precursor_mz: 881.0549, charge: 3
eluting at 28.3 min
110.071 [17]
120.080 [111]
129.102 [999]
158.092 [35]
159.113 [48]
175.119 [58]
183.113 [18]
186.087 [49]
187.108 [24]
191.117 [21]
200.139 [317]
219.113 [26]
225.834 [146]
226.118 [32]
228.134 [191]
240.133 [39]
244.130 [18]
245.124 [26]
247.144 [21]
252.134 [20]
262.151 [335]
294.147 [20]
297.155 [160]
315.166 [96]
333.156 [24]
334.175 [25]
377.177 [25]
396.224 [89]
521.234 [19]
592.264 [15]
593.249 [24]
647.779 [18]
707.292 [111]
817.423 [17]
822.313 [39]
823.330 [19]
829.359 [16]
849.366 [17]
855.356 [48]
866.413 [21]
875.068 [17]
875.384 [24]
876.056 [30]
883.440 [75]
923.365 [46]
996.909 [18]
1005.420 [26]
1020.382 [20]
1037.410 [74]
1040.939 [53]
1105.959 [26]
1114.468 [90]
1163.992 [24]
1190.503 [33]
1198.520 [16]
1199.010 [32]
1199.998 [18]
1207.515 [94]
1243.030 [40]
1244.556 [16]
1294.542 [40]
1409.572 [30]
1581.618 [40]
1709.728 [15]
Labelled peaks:
immonium F 120.080
a1 129.102
y1-NH3 158.092
SV-CO internal 159.113
y1 175.119
AN internal 186.087
SV internal 187.108
FA-CO internal 191.117
a2 200.139
FA internal 219.113
b2 228.134
DK internal 244.130
y2-NH3 245.124
VF internal 247.144
y2 262.151
b3-H2O 297.155
b3 315.166
FAN internal 333.156
SVF internal 334.175
y3 377.177
b4-H2O 396.224
y5 593.249
y11 2+ 647.779
y6 707.292
b8 817.423
y7 822.313
y15 2+ 855.356
prec-H2O 3+ 875.068
prec-NH3 3+ 875.384
y8 923.365
y18-NH3 2+ 996.909
y18 2+ 1005.420
y9-NH3 1020.382
y9 1037.410
y19 2+ 1040.939
y20-NH3 2+ 1105.959
y20 2+ 1114.468
y21 2+ 1163.992
b22 2+ 1190.503
y22-H2O 2+ 1198.520
y22-NH3 2+ 1199.010
y22 2+ 1207.515
y23 2+ 1243.030
y11 1294.542
y12 1409.572
y14 1581.618
y15 1709.728
Assignment: (+57.02)-VASVFANADKGDDEKNTDNSEDSR, 85%
Formula: C105H165N33O47 | Calculated monoisotopic mass: 2640.1536 Da | Share of listed intensity explained: 87% | Cleavages seen: 19 of 23 | From protein: Protein polybromo-1 (PBRM1, Q86U86) | Residues: 1097-1120 | Measured neutral mass: 2640.143 Da

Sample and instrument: The sample is from Homo sapiens. For digestion, trypsin was used. Mass spectrometer Q Exactive, fragmentation HCD.